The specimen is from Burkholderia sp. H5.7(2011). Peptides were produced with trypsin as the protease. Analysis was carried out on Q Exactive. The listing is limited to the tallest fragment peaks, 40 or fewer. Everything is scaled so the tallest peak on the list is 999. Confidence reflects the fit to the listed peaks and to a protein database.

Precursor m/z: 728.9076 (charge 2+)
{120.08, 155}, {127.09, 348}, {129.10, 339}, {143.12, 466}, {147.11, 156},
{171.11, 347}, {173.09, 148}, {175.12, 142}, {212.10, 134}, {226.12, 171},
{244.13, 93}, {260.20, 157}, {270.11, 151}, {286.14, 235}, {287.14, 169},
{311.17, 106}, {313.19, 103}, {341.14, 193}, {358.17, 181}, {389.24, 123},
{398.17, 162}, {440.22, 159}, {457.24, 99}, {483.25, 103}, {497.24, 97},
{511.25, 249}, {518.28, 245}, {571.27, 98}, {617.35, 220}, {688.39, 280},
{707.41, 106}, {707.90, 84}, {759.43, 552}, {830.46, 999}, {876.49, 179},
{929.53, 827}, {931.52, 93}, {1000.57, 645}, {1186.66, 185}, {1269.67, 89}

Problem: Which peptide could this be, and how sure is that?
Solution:
#1 GIDK[Carbamyl]AVAAAVEELK [0.90]

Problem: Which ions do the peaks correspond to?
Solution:
830.46 → y8
929.53 → y9
1000.57 → y10
759.43 → y7
143.12 → a2
171.11 → b2
129.10 → y1-H2O
688.39 → y6
511.25 → b5-NH3
518.28 → y4
286.14 → b3
617.35 → y5
358.17 → internal DK[Carbamyl]A
287.14 → internal DK[Carbamyl]
440.22 → b4-NH3
260.20 → y2
147.11 → y1
389.24 → y3
313.19 → internal AVAA
457.24 → b4
1269.67 → y12-NH3

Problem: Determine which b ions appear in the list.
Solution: b2, b3 and b4.

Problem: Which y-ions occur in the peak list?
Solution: y1, y2, y3, y4, y5, y6, y7, y8, y9 and y10.

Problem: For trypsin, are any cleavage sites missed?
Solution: It has none.

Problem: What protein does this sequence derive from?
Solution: Chaperonin GroEL (groEL, Q9ZFE0, Burkholderia cepacia), residues 119 to 132; number of other genes with the same peptide: 3.